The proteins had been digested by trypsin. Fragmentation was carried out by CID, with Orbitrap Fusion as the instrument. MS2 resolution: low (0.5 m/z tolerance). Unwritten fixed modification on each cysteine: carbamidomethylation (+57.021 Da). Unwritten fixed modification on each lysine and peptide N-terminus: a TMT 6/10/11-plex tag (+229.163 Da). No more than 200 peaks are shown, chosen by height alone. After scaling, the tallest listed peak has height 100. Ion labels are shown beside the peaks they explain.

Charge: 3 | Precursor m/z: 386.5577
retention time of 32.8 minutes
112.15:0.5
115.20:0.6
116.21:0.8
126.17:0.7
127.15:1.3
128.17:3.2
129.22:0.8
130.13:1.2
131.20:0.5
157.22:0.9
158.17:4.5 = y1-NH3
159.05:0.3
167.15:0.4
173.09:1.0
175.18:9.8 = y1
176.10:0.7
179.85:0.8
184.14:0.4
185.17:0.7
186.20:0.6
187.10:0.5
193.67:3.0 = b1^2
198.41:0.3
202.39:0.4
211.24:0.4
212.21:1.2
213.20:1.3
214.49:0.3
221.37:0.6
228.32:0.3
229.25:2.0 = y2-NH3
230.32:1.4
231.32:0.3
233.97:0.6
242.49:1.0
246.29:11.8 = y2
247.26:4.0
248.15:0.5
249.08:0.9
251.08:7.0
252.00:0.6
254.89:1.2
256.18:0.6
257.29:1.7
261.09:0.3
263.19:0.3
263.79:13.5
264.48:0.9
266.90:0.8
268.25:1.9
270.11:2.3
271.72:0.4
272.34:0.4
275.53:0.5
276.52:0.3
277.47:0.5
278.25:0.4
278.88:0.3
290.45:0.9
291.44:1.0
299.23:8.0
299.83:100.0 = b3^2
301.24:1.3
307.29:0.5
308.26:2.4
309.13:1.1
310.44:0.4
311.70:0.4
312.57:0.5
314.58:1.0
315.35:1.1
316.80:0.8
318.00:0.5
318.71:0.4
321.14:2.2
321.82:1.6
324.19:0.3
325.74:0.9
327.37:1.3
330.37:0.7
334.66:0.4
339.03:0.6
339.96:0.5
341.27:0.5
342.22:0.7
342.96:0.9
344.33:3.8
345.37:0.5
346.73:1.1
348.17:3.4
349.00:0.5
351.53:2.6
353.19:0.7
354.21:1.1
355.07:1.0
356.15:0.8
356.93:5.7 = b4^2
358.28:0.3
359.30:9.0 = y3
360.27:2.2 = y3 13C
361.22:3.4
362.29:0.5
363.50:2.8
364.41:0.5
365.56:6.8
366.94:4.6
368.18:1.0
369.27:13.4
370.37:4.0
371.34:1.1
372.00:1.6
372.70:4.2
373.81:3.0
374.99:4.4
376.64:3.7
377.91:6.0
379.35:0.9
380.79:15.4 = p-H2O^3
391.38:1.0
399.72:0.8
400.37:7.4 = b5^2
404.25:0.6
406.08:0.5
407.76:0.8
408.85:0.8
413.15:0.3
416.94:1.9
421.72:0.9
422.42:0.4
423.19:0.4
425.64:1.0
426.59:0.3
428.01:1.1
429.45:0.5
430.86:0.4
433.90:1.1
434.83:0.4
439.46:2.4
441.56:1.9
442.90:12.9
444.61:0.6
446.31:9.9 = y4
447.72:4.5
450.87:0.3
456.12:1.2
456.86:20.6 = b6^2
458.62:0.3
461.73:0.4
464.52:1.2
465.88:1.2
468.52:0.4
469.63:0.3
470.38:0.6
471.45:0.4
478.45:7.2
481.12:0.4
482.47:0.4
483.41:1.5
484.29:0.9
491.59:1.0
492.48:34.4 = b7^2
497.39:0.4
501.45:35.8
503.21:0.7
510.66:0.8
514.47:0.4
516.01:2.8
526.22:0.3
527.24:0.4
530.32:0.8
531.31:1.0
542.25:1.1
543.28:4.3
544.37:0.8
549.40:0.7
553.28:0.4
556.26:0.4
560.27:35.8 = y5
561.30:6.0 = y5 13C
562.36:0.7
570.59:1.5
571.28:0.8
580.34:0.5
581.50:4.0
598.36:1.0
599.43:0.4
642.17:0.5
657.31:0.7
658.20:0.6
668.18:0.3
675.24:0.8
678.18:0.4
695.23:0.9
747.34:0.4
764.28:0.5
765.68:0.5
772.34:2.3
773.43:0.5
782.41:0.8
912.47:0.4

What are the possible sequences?
RPDNSLAR
Confidence in the match: very high, 99%

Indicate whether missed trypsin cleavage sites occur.
Count: 0.